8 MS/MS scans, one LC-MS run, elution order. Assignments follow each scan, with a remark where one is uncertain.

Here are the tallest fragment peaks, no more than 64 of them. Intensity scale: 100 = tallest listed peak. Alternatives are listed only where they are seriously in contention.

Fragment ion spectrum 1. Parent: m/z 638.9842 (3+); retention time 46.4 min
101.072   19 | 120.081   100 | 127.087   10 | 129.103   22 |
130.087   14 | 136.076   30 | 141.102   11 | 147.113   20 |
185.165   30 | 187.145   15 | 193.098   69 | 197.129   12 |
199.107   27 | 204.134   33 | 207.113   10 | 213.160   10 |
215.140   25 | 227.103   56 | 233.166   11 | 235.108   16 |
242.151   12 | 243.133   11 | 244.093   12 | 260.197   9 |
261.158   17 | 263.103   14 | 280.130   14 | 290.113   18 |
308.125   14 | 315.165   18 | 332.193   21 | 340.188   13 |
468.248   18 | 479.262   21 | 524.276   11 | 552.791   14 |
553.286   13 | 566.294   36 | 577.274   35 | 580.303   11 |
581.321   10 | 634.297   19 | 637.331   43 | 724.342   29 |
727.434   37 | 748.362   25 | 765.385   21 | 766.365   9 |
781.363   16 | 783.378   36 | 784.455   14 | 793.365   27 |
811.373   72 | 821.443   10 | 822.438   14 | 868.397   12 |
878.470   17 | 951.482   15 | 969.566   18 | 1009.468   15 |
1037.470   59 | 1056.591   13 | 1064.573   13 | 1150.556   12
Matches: not identified
Observed mass: 1913.931 Da

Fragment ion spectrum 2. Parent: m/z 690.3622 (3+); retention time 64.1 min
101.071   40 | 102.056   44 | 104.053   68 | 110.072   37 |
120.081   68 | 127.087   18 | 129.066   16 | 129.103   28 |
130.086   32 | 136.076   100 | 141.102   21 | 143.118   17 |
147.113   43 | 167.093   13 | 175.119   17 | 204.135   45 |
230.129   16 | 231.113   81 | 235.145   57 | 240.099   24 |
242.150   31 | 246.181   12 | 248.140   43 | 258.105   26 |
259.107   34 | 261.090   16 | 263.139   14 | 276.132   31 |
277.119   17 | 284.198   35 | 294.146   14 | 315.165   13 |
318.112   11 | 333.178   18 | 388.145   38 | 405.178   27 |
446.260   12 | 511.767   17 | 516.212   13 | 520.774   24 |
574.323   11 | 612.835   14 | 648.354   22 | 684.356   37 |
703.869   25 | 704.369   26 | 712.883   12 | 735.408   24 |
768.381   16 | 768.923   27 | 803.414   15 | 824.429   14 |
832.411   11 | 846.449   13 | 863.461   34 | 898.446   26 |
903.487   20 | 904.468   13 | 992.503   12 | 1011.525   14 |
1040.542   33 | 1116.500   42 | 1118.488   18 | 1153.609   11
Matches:
* QFEQLQAAIHTDLGALE[Carbamidomethyl]K | 75%
Observed mass: 2068.065 Da
Fragment assignments: {"imm F": 120.081, "imm E": 102.056, "a(2)": 248.140, "y(1)": 147.113, "a(1)": 101.071, "precursor-H2O^3": 684.356, "imm H": 110.072, "b(2)-NH3": 259.107, "y(9)": 1040.542, "y(1)-NH3": 130.086, "QL internal": 242.150, "b(2)": 276.132, "y(1)-H2O": 129.103, "y(14)^2": 768.923, "b(3)": 405.178, "b(8)-H2O": 898.446, "y(13)-NH3^2 13C": 704.369, "y(13)-NH3^2": 703.869, "y(9)^2": 520.774, "y(12)^2": 648.354, "y(8)": 903.487, "y(2)": 333.178, "y(9)-H2O^2": 511.767, "FE internal": 277.119, "GA internal": 129.066, "b(14)-NH3^2": 768.381, "b(15)-H2O^2": 803.414, "y(11)^2": 612.835, "b(9)-H2O": 1011.525, "y(2)-H2O": 315.165, "b(4)-NH3": 516.212, "y(2)^2": 167.093, "y(3)": 446.260, "y(5)": 574.323}

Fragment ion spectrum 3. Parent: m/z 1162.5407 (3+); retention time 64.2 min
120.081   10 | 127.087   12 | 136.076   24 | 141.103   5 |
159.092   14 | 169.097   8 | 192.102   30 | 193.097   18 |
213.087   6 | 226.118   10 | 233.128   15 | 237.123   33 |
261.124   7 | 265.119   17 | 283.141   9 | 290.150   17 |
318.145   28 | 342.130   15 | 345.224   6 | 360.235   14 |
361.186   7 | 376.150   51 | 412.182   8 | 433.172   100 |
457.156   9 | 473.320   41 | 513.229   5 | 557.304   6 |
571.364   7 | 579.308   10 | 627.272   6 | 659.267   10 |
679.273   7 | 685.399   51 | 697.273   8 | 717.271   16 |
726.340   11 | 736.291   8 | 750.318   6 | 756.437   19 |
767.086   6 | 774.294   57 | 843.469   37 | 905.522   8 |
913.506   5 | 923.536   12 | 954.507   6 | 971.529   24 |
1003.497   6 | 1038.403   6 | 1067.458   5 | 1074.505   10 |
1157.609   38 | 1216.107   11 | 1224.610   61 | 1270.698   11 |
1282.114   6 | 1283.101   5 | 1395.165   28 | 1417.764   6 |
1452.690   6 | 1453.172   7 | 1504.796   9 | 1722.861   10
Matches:
* YTPYD[Carbamidomethyl]PEDPGQETNVSMSFIWQSAPDIGRK | 45%
* [Carbamidomethyl]-YTPYDPEDPGQETNVSMSFIWQSAPDIGRK | 5%
Observed mass: 3484.600 Da
Fragment assignments (best match): {"PYD[Carbamidomethyl] internal": 433.172, "y(22)^2": 1224.610, "PYD[Carbamidomethyl]PED internal": 774.294, "y(6)": 685.399, "y(4)": 473.320, "y(10)": 1157.609, "y(8)": 843.469, "a(2)": 237.123, "y(25)^2": 1395.165, "y(9)": 971.529, "imm Y": 136.076, "y(7)": 756.437, "b(2)": 265.119, "PED internal": 342.130, "PY-CO internal": 233.128, "y(3)": 360.235, "imm W": 159.092, "y(11)": 1270.698, "imm F": 120.081, "PYD[Carbamidomethyl]PE internal": 659.267, "y(10)^2": 579.308, "y(28)^3": 1074.505, "y(15)": 1722.861, "PGQ internal": 283.141, "y(13)": 1504.796, "AP internal": 169.097, "PGQE internal": 412.182, "PY internal": 261.124, "b(5)-H2O": 679.273, "PGQETN internal": 627.272, "b(8)": 1038.403, "y(12)": 1417.764, "DP internal": 213.087, "y(23)^2": 1282.114, "y(9)-NH3": 954.507, "AP-CO internal": 141.103, "PGQET internal": 513.229}

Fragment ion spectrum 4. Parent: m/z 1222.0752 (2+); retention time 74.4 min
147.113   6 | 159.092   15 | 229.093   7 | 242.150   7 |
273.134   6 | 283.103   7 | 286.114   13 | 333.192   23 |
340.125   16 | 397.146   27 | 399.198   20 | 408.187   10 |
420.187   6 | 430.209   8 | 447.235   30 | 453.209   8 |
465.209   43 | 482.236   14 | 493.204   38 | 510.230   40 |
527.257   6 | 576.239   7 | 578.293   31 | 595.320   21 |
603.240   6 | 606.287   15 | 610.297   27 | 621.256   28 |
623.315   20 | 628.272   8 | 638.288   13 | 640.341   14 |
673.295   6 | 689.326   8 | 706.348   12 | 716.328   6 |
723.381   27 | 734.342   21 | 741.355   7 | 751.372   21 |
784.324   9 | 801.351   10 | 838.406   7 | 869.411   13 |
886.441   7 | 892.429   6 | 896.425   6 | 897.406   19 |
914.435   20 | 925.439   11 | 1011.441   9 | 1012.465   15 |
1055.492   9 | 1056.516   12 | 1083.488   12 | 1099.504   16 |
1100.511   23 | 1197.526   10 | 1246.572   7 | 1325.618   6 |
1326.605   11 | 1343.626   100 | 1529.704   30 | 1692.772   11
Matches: unknown
Observed mass: 2442.136 Da

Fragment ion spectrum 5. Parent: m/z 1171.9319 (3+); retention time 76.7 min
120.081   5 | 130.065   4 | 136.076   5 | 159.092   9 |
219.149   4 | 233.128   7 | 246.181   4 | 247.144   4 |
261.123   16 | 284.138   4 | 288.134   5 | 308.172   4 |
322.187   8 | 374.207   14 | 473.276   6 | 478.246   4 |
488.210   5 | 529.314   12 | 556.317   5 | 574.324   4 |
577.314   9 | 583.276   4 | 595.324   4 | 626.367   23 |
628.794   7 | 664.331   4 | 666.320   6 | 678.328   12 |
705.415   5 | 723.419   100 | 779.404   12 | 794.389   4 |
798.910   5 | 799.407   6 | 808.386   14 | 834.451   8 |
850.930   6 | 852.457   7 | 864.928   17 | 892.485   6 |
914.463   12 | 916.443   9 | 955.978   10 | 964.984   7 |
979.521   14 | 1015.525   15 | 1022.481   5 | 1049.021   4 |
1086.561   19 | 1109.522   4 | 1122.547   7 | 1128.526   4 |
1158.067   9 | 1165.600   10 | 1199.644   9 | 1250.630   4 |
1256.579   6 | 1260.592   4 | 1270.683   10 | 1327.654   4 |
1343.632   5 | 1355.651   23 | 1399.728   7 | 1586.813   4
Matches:
* VFSPGPHGHPDQVPYIVTWEAIAYEPPPWVK | 99%
PTMs: none | Mass error: +5.2 ppm | Bonds covered: 19 of 30 | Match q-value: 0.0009 | Observed mass: 3512.774 Da
Fragment assignments: {"y(6)": 723.419, "y(5)": 626.367, "b(13)": 1355.651, "y(9)": 1086.561, "b(16)^2": 864.928, "PY internal": 261.123, "y(8)": 1015.525, "PYI internal": 374.207, "b(15)^2": 808.386, "b(13)^2": 678.328, "b(17)^2": 914.463, "y(4)": 529.314, "y(11)": 1270.683, "b(18)-H2O^2": 955.978, "imm W": 159.092, "y(10)": 1199.644, "b(9)": 916.443, "b(21)^2": 1158.067, "PPPWV internal": 577.314, "y(7)-H2O": 834.451, "PY-CO internal": 233.128, "b(18)^2": 964.984, "b(12)^2": 628.794, "b(20)^2": 1122.547, "y(12)": 1399.728, "y(7)": 852.457, "VPYI internal": 473.276, "b(12)": 1256.579, "imm F": 120.081, "TW internal": 288.134, "TWEA internal": 488.210, "imm Y": 136.076, "PPPW internal": 478.246, "a(13)": 1327.654, "PGPHGH internal": 583.276, "y(2)": 246.181, "PYIVT internal": 574.324, "PW internal": 284.138, "b(2)": 247.144, "b(11)": 1128.526, "a(2)": 219.149, "b(19)-H2O^2": 1049.021}

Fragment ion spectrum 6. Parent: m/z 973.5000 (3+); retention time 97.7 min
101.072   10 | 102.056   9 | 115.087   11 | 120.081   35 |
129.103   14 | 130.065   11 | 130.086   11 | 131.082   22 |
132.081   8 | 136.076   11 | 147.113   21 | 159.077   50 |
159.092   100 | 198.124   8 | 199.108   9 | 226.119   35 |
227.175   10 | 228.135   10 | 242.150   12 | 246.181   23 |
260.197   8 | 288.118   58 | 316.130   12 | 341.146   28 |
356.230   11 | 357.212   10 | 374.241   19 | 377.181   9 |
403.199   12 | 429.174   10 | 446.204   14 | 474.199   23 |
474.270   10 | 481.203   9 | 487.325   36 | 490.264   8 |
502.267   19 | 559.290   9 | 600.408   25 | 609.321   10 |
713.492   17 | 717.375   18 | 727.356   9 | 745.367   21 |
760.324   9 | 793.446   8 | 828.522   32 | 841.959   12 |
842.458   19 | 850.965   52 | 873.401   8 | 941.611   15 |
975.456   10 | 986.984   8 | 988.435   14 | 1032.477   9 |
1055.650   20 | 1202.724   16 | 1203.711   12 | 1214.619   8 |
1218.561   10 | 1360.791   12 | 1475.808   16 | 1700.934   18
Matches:
* SAEWPTFGVGWPQDGTFNLDIILQVK | 99%
PTMs: none | Mass error: +4.5 ppm | Bonds covered: 18 of 25 | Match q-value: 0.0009 | Observed mass: 2917.478 Da
Fragment assignments: {"imm W": 159.092, "b(3)": 288.118, "y(15)^2": 850.965, "b(2)": 159.077, "y(4)": 487.325, "imm F": 120.081, "PQ internal": 226.119, "y(7)": 828.522, "PQD internal": 341.146, "y(5)": 600.408, "b(4)": 474.199, "y(2)": 246.181, "a(2)": 131.082, "y(1)": 147.113, "y(9)": 1055.650, "PTFGV internal": 502.267, "y(3)": 374.241, "y(15)-NH3^2": 842.458, "y(15)": 1700.934, "y(6)": 713.492, "y(10)": 1202.724, "y(13)": 1475.808, "y(8)": 941.611, "a(4)": 446.204, "y(1)-H2O": 129.103, "y(12)": 1360.791, "PTFG internal": 403.199, "LQ internal": 242.150, "y(15)-H2O^2": 841.959, "EW internal": 316.130, "y(1)-NH3": 130.086, "y(3)-H2O": 356.230, "II internal": 227.175, "b(9)": 975.456, "imm Q": 101.072, "b(11)": 1218.561, "NL internal": 228.135, "y(3)-NH3": 357.212, "PTFGVG internal": 559.290, "PT internal": 199.108, "imm E": 102.056, "b(10)": 1032.477, "PQ-CO internal": 198.124, "y(22)-NH3^2": 1214.619}

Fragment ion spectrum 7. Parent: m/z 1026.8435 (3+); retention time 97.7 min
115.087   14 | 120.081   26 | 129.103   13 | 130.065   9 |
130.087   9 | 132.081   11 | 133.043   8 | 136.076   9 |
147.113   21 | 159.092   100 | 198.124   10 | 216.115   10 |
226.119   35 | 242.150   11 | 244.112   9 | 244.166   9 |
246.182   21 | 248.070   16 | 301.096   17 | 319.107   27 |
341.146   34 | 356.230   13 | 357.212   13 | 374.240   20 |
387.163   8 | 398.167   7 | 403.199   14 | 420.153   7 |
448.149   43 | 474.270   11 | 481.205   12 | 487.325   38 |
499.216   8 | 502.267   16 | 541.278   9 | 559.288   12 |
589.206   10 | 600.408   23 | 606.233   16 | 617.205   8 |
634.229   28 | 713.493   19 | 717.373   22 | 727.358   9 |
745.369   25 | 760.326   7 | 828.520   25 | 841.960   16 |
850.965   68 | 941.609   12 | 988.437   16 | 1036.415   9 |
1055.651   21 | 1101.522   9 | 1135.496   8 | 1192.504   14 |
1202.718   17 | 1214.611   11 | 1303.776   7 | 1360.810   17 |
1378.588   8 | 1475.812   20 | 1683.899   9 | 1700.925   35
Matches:
* C[Carbamidomethyl]SAEWPTFGVGWPQDGTFNLDIILQVK | 99%
PTMs: carbamidomethylation on C1 | Mass error: +4.2 ppm | Bonds covered: 20 of 26 | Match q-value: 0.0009 | Observed mass: 3077.509 Da
Fragment assignments: {"imm W": 159.092, "y(15)^2": 850.965, "b(4)": 448.149, "y(4)": 487.325, "y(15)": 1700.925, "PQ internal": 226.119, "PQD internal": 341.146, "b(5)": 634.229, "b(3)": 319.107, "imm F": 120.081, "y(7)": 828.520, "y(5)": 600.408, "y(9)": 1055.651, "y(2)": 246.182, "y(1)": 147.113, "y(3)": 374.240, "y(13)": 1475.812, "y(6)": 713.493, "y(10)": 1202.718, "b(3)-H2O": 301.096, "b(2)": 248.070, "a(5)": 606.233, "y(15)-H2O^2": 841.960, "PTFGV internal": 502.267, "b(11)": 1192.504, "PTFG internal": 403.199, "y(3)-NH3": 357.212, "y(1)-H2O": 129.103, "y(3)-H2O": 356.230, "PTFGVG internal": 559.288, "y(8)": 941.609, "LQ internal": 242.150, "PQ-CO internal": 198.124, "y(4)^2": 244.166, "b(9)": 1036.415, "y(1)-NH3": 130.087, "y(15)-NH3": 1683.899, "b(10)": 1135.496, "a(1)": 133.043, "b(12)": 1378.588, "PQDGT internal": 499.216, "a(4)": 420.153, "y(11)": 1303.776, "PQDG internal": 398.167}

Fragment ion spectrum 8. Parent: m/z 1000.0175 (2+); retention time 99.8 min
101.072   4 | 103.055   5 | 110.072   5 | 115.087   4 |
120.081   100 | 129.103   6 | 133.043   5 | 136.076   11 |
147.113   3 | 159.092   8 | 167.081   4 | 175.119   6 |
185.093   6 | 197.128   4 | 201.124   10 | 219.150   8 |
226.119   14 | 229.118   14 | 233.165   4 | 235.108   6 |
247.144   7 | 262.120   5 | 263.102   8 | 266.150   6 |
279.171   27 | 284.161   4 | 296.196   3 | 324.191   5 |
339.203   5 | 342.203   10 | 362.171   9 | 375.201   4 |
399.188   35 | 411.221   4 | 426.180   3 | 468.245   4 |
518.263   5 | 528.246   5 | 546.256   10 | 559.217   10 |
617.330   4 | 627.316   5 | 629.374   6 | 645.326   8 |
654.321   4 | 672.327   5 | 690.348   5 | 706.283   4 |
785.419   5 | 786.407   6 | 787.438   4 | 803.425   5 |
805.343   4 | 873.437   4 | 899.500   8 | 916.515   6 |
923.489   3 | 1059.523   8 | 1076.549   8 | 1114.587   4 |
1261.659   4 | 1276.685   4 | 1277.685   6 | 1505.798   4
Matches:
* EVIFNSLLC[Carbamidomethyl]PSVDFVFL | 90%
PTMs: carbamidomethylation on C9 | Mass error: +1.6 ppm | Bonds covered: 7 of 16 | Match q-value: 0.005 | Observed mass: 1998.020 Da
Fragment assignments: {"imm F": 120.081, "PSVD internal": 399.188, "y(2)": 279.171, "b(2)": 229.118, "PSVDF internal": 546.256, "b(3)": 342.203, "a(2)": 201.124, "VDF internal": 362.171, "PSVDFV internal": 645.326, "b(9)": 1076.549, "FV-CO internal": 219.150, "DF internal": 263.102, "b(9)-NH3": 1059.523, "FV internal": 247.144, "PSV-H2O internal": 266.150, "b(8)": 916.515, "DF-CO internal": 235.108, "b(7)-NH3": 786.407, "PS internal": 185.093, "b(7)": 803.425, "b(7)-H2O": 785.419, "imm C(cam)": 133.043, "b(6)": 690.348, "b(3)-H2O": 324.191, "FN internal": 262.120, "PS-H2O internal": 167.081, "PSV internal": 284.161, "IFN internal": 375.201, "y(8)": 923.489}

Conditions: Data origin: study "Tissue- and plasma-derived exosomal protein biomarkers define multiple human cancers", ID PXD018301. Species listed for the study: Homo sapiens and Mus musculus. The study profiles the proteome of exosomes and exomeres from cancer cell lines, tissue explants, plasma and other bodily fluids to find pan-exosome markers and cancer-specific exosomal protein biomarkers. Sample conditions: strain: AsPC-1 (pancreatic cancer cell line); material: exosomes from cell culture supernatant; extract: sequential ultracentrifugation, tryptic digest. Protein cleavage by trypsin. Spectra were acquired by HCD fragmentation.